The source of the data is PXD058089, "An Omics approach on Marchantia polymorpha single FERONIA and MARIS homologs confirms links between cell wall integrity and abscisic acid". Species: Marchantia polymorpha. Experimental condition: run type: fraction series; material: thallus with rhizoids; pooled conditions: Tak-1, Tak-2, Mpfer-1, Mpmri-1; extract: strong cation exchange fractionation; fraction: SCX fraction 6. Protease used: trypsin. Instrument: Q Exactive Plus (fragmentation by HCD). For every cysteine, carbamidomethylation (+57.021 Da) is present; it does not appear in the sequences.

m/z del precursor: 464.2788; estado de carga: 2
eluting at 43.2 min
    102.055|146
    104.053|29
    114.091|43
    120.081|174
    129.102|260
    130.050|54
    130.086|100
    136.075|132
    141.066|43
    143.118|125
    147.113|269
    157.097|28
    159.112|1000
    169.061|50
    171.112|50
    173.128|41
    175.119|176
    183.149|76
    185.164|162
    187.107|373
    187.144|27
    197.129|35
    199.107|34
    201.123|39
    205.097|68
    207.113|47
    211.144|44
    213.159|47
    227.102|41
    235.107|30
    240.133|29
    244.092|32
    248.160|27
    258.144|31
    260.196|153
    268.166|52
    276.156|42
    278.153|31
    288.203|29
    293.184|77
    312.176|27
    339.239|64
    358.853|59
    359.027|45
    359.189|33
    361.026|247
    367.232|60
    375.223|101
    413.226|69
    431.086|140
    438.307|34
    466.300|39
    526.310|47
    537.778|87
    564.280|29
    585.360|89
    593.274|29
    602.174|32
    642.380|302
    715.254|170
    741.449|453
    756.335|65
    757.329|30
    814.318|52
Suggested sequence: SVVGPIVEK
P(correct): 0.99
Formula: C42H74N10O13; Monoisotopic mass: 926.5437 Da; Precursor mass error: -0.7 ppm; Cleavages seen: 6 of 8; Source protein: Uncharacterized protein (AXG93_1335s1010, A0A176W679); Taxon: Marchantia polymorpha; Observed mass: 926.543 Da; Residues whose order the peaks leave open: S1-V2, P5-I6
Ions assigned: y1+ (147.113), y2+ (276.156), y3+ (375.223), y5+ (585.360), y5++ (293.184), y6+ (642.380), y7+ (741.449), b2+ (187.107), y1-H2O+ (129.102), y1-NH3+ (130.086), y2-H2O+ (258.144), b3-H2O+ (268.166), a2+ (159.112), internal-VG (157.097), internal-PI-CO (183.149), internal-IV-CO (185.164), internal-PI (211.144), internal-IV (213.159), internal-VGPI (367.232), imm E (102.055)